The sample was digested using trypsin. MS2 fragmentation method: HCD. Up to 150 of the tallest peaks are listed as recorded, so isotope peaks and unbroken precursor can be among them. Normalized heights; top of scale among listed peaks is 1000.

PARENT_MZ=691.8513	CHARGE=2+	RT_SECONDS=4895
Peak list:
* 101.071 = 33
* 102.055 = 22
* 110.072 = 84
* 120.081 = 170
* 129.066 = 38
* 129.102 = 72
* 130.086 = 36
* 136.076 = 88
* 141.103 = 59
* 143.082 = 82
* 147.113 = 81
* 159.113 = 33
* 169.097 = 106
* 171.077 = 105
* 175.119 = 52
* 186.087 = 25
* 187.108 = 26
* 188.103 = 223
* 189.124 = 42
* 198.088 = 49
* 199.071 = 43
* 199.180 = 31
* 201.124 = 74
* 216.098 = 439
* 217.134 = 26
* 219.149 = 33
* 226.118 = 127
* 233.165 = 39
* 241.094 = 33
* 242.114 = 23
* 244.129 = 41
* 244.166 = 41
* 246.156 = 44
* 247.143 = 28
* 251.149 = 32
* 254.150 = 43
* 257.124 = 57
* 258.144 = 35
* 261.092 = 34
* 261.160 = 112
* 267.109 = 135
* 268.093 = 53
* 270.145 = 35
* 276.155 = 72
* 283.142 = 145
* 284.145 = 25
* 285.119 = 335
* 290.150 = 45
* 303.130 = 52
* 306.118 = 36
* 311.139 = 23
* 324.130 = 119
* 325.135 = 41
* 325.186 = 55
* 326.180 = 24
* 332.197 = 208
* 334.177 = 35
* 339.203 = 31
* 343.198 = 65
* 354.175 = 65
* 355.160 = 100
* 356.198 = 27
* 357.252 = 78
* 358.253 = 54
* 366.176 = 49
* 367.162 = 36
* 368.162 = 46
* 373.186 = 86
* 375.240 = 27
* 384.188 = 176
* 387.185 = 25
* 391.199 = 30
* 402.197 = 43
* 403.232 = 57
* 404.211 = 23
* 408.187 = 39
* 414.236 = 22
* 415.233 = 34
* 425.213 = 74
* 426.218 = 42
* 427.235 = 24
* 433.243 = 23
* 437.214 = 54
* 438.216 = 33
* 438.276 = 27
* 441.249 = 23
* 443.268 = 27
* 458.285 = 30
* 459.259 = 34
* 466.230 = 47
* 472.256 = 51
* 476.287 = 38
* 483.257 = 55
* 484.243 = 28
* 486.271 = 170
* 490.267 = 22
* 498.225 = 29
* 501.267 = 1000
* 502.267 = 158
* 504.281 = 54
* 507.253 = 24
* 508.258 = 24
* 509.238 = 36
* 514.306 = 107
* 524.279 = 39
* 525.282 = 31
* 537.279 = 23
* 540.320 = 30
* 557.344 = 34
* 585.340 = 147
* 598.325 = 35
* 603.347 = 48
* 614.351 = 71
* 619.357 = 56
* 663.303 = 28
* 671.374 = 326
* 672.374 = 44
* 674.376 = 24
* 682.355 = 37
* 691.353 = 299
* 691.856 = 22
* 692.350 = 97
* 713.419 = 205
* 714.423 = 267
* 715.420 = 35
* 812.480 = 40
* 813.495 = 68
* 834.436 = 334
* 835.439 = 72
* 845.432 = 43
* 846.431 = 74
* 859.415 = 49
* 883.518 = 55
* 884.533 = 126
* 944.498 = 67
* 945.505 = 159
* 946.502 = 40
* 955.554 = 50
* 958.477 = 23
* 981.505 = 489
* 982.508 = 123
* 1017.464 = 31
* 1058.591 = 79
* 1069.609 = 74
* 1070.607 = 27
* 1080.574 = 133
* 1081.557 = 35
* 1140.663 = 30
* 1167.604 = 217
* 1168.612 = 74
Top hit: NTSVFYGLPQEK (secure, 99%)
Mods: none; Elemental formula: C63H95N15O20; Monoisotopic mass: 1381.6878 Da; Mass error: +0.2 ppm; Residues the ladder does not order: N1-T2
Assignments: imm Q 101.071, imm E 102.055, imm F 120.081, y1-H2O 129.102, y1-NH3 130.086, imm Y 136.076, y1 147.113, int(SV-CO) 159.113, int(SV-H2O) 169.097, int(SV) 187.108, a2 188.103, b2-H2O 198.088, b2-NH3 199.071, b2 216.098, int(VF-CO) 219.149, int(PQ) 226.118, int(VF) 247.143, y2-H2O 258.144, y2 276.155, int(FY-CO) 283.142, int(FY-CO) iso1 284.145, b3-H2O 285.119, b3 303.130, int(FY) 311.139, int(SVF) 334.177, int(LPQ) 339.203, int(PQE) 355.160, int(FYG) 368.162, b4-H2O 384.188, y3-NH3 387.185, b4 402.197, y3 404.211, y4-H2O 483.257, y4-NH3 484.243, y4 501.267, y4 iso1 502.267, y5 614.351, y6 671.374, y6 iso1 672.374, parent^2+ 691.856, y7 834.436, y7 iso1 835.439, y8 981.505, y8 iso1 982.508, y9 1080.574, y10 1167.604, y10 iso1 1168.612